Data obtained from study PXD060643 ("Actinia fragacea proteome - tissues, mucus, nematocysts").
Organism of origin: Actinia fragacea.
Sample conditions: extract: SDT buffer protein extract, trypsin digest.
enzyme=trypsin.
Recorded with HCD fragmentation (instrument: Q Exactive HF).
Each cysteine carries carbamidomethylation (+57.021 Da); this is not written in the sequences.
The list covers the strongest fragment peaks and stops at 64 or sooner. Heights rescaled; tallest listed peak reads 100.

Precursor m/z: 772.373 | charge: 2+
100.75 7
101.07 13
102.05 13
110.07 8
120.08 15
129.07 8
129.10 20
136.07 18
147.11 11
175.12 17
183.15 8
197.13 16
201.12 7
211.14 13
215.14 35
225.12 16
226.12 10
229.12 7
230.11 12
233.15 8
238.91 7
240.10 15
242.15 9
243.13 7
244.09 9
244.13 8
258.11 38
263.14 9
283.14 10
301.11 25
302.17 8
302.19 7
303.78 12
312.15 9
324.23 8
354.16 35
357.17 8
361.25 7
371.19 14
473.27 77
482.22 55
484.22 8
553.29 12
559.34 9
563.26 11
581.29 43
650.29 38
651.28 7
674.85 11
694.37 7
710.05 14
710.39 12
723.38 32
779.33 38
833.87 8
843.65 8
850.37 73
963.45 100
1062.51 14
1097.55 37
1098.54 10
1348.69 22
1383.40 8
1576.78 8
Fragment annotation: [(175.12, "y1"), (563.26, "y4"), (650.29, "y5"), (779.33, "y6"), (850.37, "y7"), (963.45, "y8"), (1062.51, "y9"), (225.12, "b2"), (354.16, "b3"), (482.22, "b4"), (581.29, "b5"), (694.37, "b6"), (197.13, "a2"), (553.29, "a5"), (357.17, "EQV internal"), (371.19, "IEQ internal"), (101.07, "Q immonium"), (102.05, "E immonium")]
Best candidate: (-17.03)-QIEQVLAESEQMR
Assignment confidence: 99%
Modifications: cyclisation to pyroglutamate on the N-terminus
Theoretical neutral mass: 1542.7348 Da
Explained intensity: 45%
Bond coverage: 9 of 12
Source protein: LOW QUALITY PROTEIN: dynein heavy chain 8, axonemal-like (LOC116303772, A0A6P8ISM8)